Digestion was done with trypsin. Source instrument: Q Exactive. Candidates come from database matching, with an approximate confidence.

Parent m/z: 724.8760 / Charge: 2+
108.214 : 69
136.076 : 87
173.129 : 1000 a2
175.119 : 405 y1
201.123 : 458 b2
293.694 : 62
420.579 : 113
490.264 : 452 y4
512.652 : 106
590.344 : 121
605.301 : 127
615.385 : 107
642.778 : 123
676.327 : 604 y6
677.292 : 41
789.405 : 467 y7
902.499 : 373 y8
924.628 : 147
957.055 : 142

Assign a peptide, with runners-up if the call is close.
SLAGSMLIADTVDR
Chance of being right: 0.99

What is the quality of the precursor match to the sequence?
By calculation the m/z is 724.8743, which means an error of +2.3 ppm.